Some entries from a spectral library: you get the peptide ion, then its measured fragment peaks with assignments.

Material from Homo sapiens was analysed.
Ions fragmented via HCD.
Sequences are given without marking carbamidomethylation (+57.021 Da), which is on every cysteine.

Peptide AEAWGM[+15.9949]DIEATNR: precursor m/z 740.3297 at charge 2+
1260.66|0.071
1208.53|0.105 (y(10)+)
1022.46|1.000 (y(9)+)
965.44|0.183 (y(8)+)
959.45|0.083
958.46|0.525 (y(9)-CH4SO+)
949.42|0.067
818.39|0.384 (y(7)+)
703.37|0.251 (y(6)+)
604.77|0.202 (y(10)++)
590.29|0.468 (y(5)+)
573.26|0.067 (y(5)-NH3+)
461.25|0.281 (y(4)+)
415.04|0.054
359.03|0.261
338.18|0.072
299.06|0.312
272.12|0.249 (b(3)+)
258.12|0.093 (int AW)
244.66|0.043
239.09|0.052
230.13|0.067 (int AW-CO)
201.09|0.433 (b(2)+)
173.09|0.100 (a(2)+)
167.05|0.048
159.09|0.435 (imm(W))
151.28|0.036
Estimated confidence: 99%

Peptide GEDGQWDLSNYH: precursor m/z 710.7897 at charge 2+
1267.23|0.077
1234.50|0.106 (y(10)+)
1170.13|0.063
934.40|1.000 (y(7)+)
901.36|0.074 (b(8)+)
748.32|0.713 (y(6)+)
701.79|0.257 (prec-H2O++)
693.27|0.079
673.25|0.069 (b(6)+)
656.24|0.068 (b(6)-NH3+)
633.30|0.328 (y(5)+)
520.22|0.618 (y(4)+)
487.18|0.327 (b(5)+)
470.15|0.118 (b(5)-NH3+)
442.28|0.052
433.18|0.204 (y(3)+)
403.35|0.092
376.15|0.104
348.92|0.061
337.02|0.473
319.14|0.074 (y(2)+)
313.02|0.211
305.99|0.081
302.10|0.213 (b(3)+)
301.11|0.078 (int DGQ)
297.33|0.044
294.95|0.182
268.95|0.051
263.73|0.042
187.07|0.290 (b(2)+)
159.08|0.096 (a(2)+)
156.52|0.034
156.08|0.216 (y(1)+)
151.96|0.036
147.57|0.034
136.08|0.053 (imm(Y))
Estimated confidence: 99%

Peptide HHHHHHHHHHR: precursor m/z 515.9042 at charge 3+
859.35|0.030
773.87|0.055
765.36|0.023
722.29|0.034
716.30|0.030
704.30|0.026
699.67|0.022
690.30|0.042
686.30|0.034 (b(5)+)
672.40|0.028
635.77|0.061
622.27|0.024
607.96|0.024
603.77|0.030
599.30|0.047
585.24|0.056
584.67|0.033
584.27|0.025
576.58|0.034
567.24|0.031
561.94|0.091
559.01|0.043
557.26|0.040
557.06|0.054
556.86|0.042
553.26|0.098
549.24|0.061 (b(4)+)
535.25|0.024
529.65|0.031
529.45|0.025
524.75|0.034
513.07|0.031
502.24|0.035
490.49|0.024
490.24|0.023
487.23|0.051
455.97|0.028
452.72|0.025
448.18|0.049
442.70|0.034
442.53|0.030
442.36|0.023
421.95|0.099
421.70|0.101
420.18|0.029
416.18|0.023
414.86|0.057
413.25|0.025
412.18|0.054 (b(3)+)
398.19|0.034
394.17|0.103 (b(3)-H2O+)
387.20|0.043
333.52|0.108
311.12|0.069
279.16|0.083
275.13|0.191 (b(2)+)
258.10|0.090
247.13|0.089 (a(2)+)
214.11|0.033
202.11|0.034
175.12|0.044 (y(1)+)
146.06|0.060
110.07|1.000 (imm(H))
104.05|0.066
Estimated confidence: 90%

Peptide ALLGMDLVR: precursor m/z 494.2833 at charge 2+
803.44|0.639 (y(7)+)
786.42|0.019
690.36|1.000 (y(6)+)
673.34|0.019 (y(6)-NH3+)
633.34|0.176 (y(5)+)
516.24|0.015
502.30|0.204 (y(4)+)
485.28|0.016 (prec-H2O++)
417.18|0.039 (int LGMD)
389.18|0.017
387.27|0.270 (y(3)+)
304.09|0.024 (int GMD)
298.21|0.017 (b(3)+)
274.19|0.030 (y(2)+)
257.16|0.023 (y(2)-NH3+)
253.19|0.031
242.15|0.023
199.18|0.052
185.13|0.389 (b(2)+)
175.12|0.158 (y(1)+)
171.11|0.045 (int LG)
158.09|0.015 (y(1)-NH3+)
157.13|0.701 (a(2)+)
147.08|0.017
130.05|0.016
129.10|0.018
120.08|0.015
Estimated confidence: 99%